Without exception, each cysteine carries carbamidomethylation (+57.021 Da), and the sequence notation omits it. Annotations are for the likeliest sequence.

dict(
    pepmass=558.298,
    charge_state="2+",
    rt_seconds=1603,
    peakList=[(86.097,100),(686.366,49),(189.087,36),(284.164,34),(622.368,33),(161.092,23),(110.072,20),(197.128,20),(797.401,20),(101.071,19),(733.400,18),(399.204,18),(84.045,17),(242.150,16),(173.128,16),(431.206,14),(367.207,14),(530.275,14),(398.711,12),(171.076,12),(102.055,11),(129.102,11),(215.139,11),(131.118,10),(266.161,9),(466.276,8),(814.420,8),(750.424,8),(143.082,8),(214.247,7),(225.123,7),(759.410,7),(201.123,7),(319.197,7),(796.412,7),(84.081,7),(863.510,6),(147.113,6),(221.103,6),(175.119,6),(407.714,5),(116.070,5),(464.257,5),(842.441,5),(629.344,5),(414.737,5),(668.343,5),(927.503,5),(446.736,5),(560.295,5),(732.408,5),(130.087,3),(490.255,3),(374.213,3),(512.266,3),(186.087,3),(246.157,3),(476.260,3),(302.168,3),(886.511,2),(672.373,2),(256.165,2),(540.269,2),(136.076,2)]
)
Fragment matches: {"147.11": "y(1) +K", "431.21": "y(3) +M(ox)H", "530.28": "y(4) +V", "629.34": "y(5) +V", "686.37": "y(6) +G", "814.42": "y(7) +Q", "407.71": "y(7)^2", "927.50": "y(8) +L", "464.26": "y(8)^2", "189.09": "b(2) +TS", "302.17": "b(3) +L", "129.10": "y(1)-H2O", "130.09": "y(1)-NH3", "266.16": "y(2)-H2O", "367.21": "y(3)-CH4SO", "466.28": "y(4)-CH4SO", "512.27": "y(4)-H2O", "622.37": "y(6)-CH4SO", "750.42": "y(7)-CH4SO", "797.40": "y(7)-NH3", "399.20": "y(7)-NH3^2", "863.51": "y(8)-CH4SO", "171.08": "b(2)-H2O", "284.16": "b(3)-H2O", "161.09": "a(2)", "173.13": "int(SL-CO)", "186.09": "int(QG)", "201.12": "int(SL)", "242.15": "int(LQ)", "256.17": "int(GVV)", "84.05": "Q-NH3 immonium", "84.08": "K-NH3 immonium", "86.10": "L/I immonium", "101.07": "Q immonium", "110.07": "H immonium"}
Shortlist:
1. TSLQGVVM(ox)HK (99%)
Calculated mass: 1114.5805 Da
From protein: Uncharacterized protein (DPMN_145644, A0A9D4J1D9)
Position in protein: 477-486
Protein's organism: Dreissena polymorpha

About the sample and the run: The sample was sourced from Dreissena polymorpha. Proteins were digested with trypsin. MS used: Q Exactive HF.